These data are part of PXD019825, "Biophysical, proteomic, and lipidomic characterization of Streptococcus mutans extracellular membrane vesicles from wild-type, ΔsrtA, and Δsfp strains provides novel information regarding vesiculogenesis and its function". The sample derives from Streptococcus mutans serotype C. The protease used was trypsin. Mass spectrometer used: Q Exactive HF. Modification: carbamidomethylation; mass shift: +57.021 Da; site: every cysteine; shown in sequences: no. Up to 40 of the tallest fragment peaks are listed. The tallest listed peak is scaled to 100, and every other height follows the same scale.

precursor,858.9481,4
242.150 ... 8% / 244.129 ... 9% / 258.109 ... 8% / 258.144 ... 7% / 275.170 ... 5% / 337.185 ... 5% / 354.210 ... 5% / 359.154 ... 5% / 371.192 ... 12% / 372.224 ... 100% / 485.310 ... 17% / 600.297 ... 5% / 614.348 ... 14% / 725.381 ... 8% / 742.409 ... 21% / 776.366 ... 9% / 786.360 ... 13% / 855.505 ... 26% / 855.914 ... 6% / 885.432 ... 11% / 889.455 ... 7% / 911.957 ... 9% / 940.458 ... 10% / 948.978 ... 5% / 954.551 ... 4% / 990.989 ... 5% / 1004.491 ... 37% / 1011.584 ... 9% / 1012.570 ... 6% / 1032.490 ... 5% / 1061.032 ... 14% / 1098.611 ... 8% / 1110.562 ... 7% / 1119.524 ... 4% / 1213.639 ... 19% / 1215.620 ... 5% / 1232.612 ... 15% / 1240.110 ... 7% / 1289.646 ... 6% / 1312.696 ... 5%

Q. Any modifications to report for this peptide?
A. No, nothing to report.

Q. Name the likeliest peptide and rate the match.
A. KDPSTAADVFSLPHDQLGQLVDSGVIQEIPQK (99%)

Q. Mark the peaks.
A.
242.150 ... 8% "int(QL)" / 244.129 ... 9% "b2" / 258.109 ... 8% "int(QE)" / 258.144 ... 7% "y2-17" / 275.170 ... 5% "y2" / 337.185 ... 5% "none" / 354.210 ... 5% "y3-18" / 359.154 ... 5% "int(TAAD)" / 371.192 ... 12% "int(IQE)" / 372.224 ... 100% "y3" / 485.310 ... 17% "y4" / 600.297 ... 5% "b6" / 614.348 ... 14% "y5" / 725.381 ... 8% "y6-17" / 742.409 ... 21% "y6" / 776.366 ... 9% "none" / 786.360 ... 13% "b8" / 855.505 ... 26% "y7" / 855.914 ... 6% "none" / 885.432 ... 11% "b9" / 889.455 ... 7% "none" / 911.957 ... 9% "b17^2" / 940.458 ... 10% "b18^2" / 948.978 ... 5% "none" / 954.551 ... 4% "y8" / 990.989 ... 5% "none" / 1004.491 ... 37% "b19^2" / 1011.584 ... 9% "y9" / 1012.570 ... 6% "none" / 1032.490 ... 5% "b10" / 1061.032 ... 14% "b20^2" / 1098.611 ... 8% "y10" / 1110.562 ... 7% "b21^2" / 1119.524 ... 4% "b11" / 1213.639 ... 19% "y11" / 1215.620 ... 5% "none" / 1232.612 ... 15% "b12" / 1240.110 ... 7% "b24^2" / 1289.646 ... 6% "b25^2" / 1312.696 ... 5% "y12"